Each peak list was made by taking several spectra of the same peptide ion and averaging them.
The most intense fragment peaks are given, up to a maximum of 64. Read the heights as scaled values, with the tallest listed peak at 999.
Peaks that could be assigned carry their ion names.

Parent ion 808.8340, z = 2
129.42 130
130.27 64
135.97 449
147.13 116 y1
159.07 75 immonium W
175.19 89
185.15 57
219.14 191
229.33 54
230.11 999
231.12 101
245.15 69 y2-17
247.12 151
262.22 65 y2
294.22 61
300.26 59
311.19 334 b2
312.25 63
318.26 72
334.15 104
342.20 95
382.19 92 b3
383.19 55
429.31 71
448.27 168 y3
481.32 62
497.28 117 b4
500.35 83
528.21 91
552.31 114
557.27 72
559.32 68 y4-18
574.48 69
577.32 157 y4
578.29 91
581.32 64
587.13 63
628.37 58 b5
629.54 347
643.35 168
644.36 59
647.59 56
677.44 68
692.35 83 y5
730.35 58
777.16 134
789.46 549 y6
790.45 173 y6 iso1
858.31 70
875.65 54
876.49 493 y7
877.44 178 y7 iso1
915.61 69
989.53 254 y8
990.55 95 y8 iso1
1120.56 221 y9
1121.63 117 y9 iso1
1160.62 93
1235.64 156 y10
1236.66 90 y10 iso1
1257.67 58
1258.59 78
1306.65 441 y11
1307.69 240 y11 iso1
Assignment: YM[+15.9949]ADMLSPDEWDK
P(correct): 0.99
Alternatives: nothing close
PTMs: oxidation on M2 | Monoisotopic mass: 1615.6534 Da | Share of listed intensity explained: 47% | Order not shown by the fragments: Y1-M2

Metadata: The sample derives from Zea mays. Fragmentation | HCD. Fragment m/z values are accurate only to about 0.5.